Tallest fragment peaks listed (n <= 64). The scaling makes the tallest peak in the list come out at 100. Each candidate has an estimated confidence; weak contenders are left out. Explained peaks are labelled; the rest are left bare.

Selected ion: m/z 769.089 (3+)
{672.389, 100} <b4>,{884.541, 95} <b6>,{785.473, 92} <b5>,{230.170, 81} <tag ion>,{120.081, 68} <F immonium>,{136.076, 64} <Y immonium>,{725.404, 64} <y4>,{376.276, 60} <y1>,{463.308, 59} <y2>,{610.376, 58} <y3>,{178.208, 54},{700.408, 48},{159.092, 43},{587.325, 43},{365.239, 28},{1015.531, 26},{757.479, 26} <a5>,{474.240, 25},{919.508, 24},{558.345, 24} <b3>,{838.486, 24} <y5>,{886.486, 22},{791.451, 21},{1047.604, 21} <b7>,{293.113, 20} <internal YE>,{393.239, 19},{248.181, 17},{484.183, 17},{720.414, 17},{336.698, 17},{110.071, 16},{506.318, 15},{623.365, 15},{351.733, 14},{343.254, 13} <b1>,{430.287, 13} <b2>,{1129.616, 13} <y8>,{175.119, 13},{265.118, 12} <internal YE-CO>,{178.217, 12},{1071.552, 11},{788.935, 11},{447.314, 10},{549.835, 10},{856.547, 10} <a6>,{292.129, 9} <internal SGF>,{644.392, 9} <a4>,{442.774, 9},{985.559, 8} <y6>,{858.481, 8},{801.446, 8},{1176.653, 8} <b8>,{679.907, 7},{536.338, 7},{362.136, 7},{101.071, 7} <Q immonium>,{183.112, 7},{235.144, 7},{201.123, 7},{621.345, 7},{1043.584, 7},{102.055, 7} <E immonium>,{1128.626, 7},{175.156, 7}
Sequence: (tmt)-LSQNLVYESGFLDFSK(tmt) - very strong
Molecular formula: C101[13C]8H167N21[15N]2O31; Theoretical neutral mass: 2304.2407 Da; Matched intensity: 60%; Cleavages seen: 14 of 15; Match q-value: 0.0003; Source protein: Vitellogenin domain-containing protein (APOB, A0ABI7X5H2); Residues: 2965-2980; Protein's organism: Felis catus; Neutral mass: 2304.245 Da; Order not shown by the fragments: S9-G10

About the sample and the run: This sample is of Felis catus origin. For digestion, trypsin was used. Which instrument? Orbitrap Fusion Lumos.